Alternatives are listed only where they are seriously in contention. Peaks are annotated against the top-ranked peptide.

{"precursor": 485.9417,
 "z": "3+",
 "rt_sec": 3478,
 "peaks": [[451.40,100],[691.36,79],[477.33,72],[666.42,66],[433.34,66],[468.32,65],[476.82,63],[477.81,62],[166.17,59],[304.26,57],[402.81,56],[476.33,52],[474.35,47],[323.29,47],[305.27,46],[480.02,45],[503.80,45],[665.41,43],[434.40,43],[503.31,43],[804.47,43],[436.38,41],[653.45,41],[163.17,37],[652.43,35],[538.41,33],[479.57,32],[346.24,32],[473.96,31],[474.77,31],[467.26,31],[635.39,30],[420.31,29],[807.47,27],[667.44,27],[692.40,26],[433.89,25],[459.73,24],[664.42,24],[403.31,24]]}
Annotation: y1 at 451.40; y2 at 538.41; y3 at 652.43; b1 at 433.34; b3 at 691.36; b4 at 804.47; b4++ at 402.81; b5++ at 459.73; b6++ at 503.31; precursor-H2O+++ at 480.02; b3 isotope at 692.40
What it could be:
#1 (itraq8)-QEELNSK(itraq8): very high
Modifications: an iTRAQ 8-plex tag on the N-terminus and an iTRAQ 8-plex tag on K7 | Elemental formula: C48[13C]14H106N16[15N]2O21 | Backbone bonds with an ion: 5 of 6 | Source protein: Myosin light chain 3 (Myl3, P16409) | Location: 106-112 | Taxon: Rattus norvegicus | Neutral mass: 1454.803 Da

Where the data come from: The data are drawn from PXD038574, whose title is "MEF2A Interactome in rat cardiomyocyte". The biological source of the sample is Rattus norvegicus. Sample conditions: strain: Sprague Dawley; material: primary neonatal cardiomyocytes; treatment: anti-Flag immunoprecipitation; medium: DMEM/F12 with 10% fetal bovine serum; mixed conditions: 3 Flag-MEF2A transfected and 3 non-transfected control IPs. Protease: trypsin. Precursors were fragmented using CID; instrument: Orbitrap Fusion. Fragment tolerance: 0.5 m/z.